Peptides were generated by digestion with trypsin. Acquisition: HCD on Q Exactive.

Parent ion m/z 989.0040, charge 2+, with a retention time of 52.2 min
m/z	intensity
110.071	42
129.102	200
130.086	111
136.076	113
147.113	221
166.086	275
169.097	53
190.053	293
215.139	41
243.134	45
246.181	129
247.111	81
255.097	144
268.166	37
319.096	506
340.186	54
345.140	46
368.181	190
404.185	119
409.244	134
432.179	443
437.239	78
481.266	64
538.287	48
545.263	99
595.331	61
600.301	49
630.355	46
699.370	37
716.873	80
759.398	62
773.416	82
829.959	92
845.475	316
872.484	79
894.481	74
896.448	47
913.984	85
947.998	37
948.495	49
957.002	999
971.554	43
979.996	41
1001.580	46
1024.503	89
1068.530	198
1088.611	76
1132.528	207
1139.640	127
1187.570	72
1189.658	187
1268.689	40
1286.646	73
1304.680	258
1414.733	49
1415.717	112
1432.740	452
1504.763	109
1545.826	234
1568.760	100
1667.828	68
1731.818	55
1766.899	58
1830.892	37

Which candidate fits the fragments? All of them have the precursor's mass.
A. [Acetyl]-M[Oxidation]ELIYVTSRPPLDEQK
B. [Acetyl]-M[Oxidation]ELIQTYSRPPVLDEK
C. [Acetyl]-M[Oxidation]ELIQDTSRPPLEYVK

C. Matching the b and y ions to the spectrum gives 12 for A, 13 for B and 24 for C.

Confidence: 99%
Ions assigned:
- 957.002: precursor-CH4SO^2
- 319.096: b2
- 1432.740: y12
- 432.179: b3
- 845.475: y7
- 190.053: b1
- 1304.680: y11
- 1545.826: y13
- 147.113: y1
- 1132.528: b9
- 129.102: y1-H2O
- 1068.530: b9-CH4SO
- 368.181: b3-CH4SO
- 1189.658: y10
- 255.097: b2-CH4SO
- 409.244: y3
- 246.181: y2
- 404.185: a3
- 136.076: immonium Y
- 1415.717: y12-NH3
- 130.086: y1-NH3
- 1504.763: b13-CH4SO
- 1568.760: b13
- 545.263: b4
- 829.959: y14^2
- 773.416: y13^2
- 716.873: y12^2
- 437.239: int PPLE
- 1088.611: y9
- 894.481: y15^2
- 1667.828: b14-CH4SO
- 481.266: b4-CH4SO
- 595.331: y10^2
- 1766.899: b15-CH4SO
- 1731.818: b14
- 340.186: int PLE
- 600.301: int PPLEY
- 1414.733: y12-H2O
- 538.287: y4
- 345.140: int QDT
- 1001.580: y8
- 243.134: int EL
- 215.139: int EL-CO
- 979.996: precursor-H2O^2
- 1830.892: b15
- 699.370: int PPLEYV